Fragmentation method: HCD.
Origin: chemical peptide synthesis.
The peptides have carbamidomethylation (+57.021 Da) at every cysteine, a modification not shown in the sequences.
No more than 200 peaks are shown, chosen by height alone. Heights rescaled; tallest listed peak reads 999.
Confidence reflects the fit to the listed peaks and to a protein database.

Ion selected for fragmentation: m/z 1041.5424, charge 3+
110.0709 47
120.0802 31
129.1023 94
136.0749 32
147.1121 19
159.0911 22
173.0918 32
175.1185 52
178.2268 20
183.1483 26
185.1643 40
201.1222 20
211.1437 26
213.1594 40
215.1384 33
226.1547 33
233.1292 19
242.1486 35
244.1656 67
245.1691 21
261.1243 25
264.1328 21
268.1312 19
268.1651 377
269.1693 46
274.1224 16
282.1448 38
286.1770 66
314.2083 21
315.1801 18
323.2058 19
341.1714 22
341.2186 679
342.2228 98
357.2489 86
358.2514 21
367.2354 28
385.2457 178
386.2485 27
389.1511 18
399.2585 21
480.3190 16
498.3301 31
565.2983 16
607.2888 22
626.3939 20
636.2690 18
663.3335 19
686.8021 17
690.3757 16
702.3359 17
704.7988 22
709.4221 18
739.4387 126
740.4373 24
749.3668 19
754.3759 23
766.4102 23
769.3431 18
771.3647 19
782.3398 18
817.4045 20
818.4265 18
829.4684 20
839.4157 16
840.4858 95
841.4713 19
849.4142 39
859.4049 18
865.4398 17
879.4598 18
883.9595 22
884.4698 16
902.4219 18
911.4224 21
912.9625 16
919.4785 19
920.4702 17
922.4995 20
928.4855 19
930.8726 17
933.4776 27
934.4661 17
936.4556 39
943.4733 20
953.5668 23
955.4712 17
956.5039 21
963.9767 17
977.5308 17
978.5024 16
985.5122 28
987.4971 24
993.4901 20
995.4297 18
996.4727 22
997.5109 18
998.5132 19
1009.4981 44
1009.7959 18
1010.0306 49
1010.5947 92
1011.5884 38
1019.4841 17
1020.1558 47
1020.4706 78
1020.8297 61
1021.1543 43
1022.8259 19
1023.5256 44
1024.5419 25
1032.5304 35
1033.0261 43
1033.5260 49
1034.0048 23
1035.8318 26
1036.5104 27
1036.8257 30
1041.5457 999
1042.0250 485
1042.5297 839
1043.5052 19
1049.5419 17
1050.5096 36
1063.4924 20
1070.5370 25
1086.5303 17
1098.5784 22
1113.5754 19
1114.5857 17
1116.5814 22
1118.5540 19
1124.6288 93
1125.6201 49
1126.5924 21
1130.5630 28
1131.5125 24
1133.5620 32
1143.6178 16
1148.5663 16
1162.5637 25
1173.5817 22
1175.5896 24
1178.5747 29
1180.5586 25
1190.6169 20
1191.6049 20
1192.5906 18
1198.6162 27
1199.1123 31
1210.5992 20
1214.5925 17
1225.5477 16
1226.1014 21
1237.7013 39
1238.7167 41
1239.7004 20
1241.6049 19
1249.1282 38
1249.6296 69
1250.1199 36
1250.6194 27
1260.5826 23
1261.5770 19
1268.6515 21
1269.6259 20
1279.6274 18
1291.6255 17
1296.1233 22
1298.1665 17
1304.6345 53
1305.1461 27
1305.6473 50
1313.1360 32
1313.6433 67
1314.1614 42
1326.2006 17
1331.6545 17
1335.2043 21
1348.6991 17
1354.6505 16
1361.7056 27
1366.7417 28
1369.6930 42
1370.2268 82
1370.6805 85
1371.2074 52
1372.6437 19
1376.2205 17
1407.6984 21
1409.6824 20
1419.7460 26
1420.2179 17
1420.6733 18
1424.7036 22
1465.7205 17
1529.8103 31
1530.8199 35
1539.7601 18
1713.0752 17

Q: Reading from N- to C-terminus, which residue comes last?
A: Lysine, symbol K.

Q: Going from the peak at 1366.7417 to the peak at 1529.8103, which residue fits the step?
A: Delta = 163.0686; match: tyrosine (Y) (residue mass 163.0633).

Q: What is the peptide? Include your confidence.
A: ATLVIQTEEMYWKYEINGLTPTTVPPK
Confidence in the match: 0.99
Also possible: n/a

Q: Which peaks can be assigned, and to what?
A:
  147.1121 y1
  244.1656 y2
  341.2186 y3
  739.4387 y7
  840.4858 y8
  953.5668 y9
  1010.5947 y10
  1124.6288 y11
  1237.7013 y12
  1366.7417 y13
  1529.8103 y14
  829.4684 y15^2
  922.4995 y16^2
  1198.6162 y20^2
  1249.1282 y21^2
  1313.1360 y22^2
  1369.6930 y23^2
  173.0918 b2
  286.1770 b3
  385.2457 b4
  498.3301 b5
  626.3939 b6
  985.5122 b9
  1116.5814 b10
  1279.6274 b11
  1465.7205 b12
  943.4733 b15^2
  1192.5906 b20^2
  1291.6255 b22^2
  129.1023 y1-H2O
  226.1547 y2-H2O
  323.2058 y3-H2O
  1304.6345 y22-NH3^2
  268.1651 b3-H2O
  367.2354 b4-H2O
  480.3190 b5-H2O
  709.4221 b7-H2O
  934.4661 b15-H2O^2
  1133.5620 b19-NH3^2
  357.2489 a4
  1041.5457 precursor^3
  185.1643 int(LV-CO)
  201.1222 int(TV)
  213.1594 int(LV)
  215.1384 int(TL)
  242.1486 int(IQ)
  314.2083 int(TLV)
  315.1801 int(WK)
  607.2888 int(WKYE)
  136.0749 Imm-Y
  159.0911 Imm-W
  245.1691 y2 isotope
  269.1693 b3-H2O isotope
  342.2228 y3 isotope
  358.2514 a4 isotope
  386.2485 b4 isotope
  740.4373 y7 isotope
  1199.1123 y20^2 isotope
  1249.6296 y21^2 isotope
  1305.1461 y22-NH3^2 isotope
  1305.6473 y22-NH3^2 2nd isotope
  1313.6433 y22^2 isotope
  1530.8199 y14 isotope

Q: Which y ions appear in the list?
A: y1, y2, y3, y7, y8, y9, y10, y11, y12, y13, y14, y15, y16, y20, y21, y22 and y23.

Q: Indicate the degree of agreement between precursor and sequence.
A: The m/z calculates to 1041.5421, so the error is +0.3 ppm.